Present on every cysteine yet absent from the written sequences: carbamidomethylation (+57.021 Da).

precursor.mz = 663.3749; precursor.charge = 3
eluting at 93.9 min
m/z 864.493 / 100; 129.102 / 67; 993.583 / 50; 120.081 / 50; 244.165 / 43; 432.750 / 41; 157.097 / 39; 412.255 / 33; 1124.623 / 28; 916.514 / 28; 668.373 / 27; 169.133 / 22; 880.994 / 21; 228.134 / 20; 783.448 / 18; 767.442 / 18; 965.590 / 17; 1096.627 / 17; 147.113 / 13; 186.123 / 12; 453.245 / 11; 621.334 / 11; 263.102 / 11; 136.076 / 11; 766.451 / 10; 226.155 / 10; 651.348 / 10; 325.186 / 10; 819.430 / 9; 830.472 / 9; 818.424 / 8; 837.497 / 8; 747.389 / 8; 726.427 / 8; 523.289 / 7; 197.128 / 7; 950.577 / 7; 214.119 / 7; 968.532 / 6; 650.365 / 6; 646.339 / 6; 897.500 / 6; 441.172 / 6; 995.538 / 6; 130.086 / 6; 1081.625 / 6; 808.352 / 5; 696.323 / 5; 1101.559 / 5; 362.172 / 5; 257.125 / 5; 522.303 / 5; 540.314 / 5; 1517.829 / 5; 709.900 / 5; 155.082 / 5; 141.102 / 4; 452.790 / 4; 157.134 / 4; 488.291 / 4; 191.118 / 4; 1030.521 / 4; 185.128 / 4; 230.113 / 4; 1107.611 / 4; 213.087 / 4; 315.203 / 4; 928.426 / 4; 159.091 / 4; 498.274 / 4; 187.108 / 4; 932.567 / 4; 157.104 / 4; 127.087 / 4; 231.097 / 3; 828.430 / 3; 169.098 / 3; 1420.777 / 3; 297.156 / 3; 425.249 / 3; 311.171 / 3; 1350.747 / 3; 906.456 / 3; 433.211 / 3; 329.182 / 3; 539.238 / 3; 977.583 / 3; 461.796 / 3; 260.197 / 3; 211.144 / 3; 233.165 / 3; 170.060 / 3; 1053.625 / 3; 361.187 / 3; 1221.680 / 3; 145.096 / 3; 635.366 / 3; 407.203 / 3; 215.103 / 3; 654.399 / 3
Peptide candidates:
- (+43.01)-LATQLRGPLMPVQQPAPK (90%)
PTMs: carbamylation on the N-terminus
Molecular formula: C88H150N26O24S
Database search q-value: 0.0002
Order not shown by the fragments: Q4-L5, P8-L9
What each peak is: 147.113 y1 +K, 244.165 y2 +P, 315.203 y3 +A, 412.255 y4 +P, 540.314 y5 +Q, 668.373 y6 +Q, 767.442 y7 +V, 864.493 y8 +P, 432.750 y8^2, 995.538 y9 +M, 498.274 y9^2, 709.900 y13^2, 830.472 y15^2 +QL, 880.994 y16^2 +T, 916.514 y17^2 +A, 157.097 b1 +(+43.01)-L, 228.134 b2 +A, 329.182 b3 +T, 726.427 b6 +QLR, 783.448 b7 +G, 993.583 b9 +PL, 1124.623 b10 +M, 1221.680 b11 +P, 130.086 y1-NH3, 226.155 y2-H2O, 523.289 y5-NH3, 651.348 y6-NH3, 311.171 b3-H2O, 488.291 b9-H2O^2, 129.102 a1, 965.590 a9, 1096.627 a10, 127.087 GP-CO internal, 141.102 PA-CO internal, 155.082 GP internal, 169.098 PA internal, 169.133 PV-CO internal, 197.128 PV internal, 211.144 PL internal, 230.113 TQ internal, 257.125 QQ internal, 297.156 QPA internal, 325.186 PVQ internal, 453.245 PVQQ internal, 621.334 PVQQPA internal

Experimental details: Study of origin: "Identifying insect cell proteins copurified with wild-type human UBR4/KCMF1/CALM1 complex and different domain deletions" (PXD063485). Organism: Trichoplusia ni. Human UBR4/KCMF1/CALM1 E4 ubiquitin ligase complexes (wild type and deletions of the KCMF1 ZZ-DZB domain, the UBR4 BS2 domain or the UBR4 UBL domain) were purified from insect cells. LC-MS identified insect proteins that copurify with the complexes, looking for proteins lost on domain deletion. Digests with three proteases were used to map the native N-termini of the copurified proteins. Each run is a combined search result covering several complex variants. Recorded for this sample: strain: High Five cells; material: purified recombinant human UBR4/KCMF1/CALM1 complex with copurified insect proteins; extract: HisTrap affinity and size-exclusion purification. Protease: trypsin. Mass spectrometer: Orbitrap Exploris 480. Fragmentation method: HCD.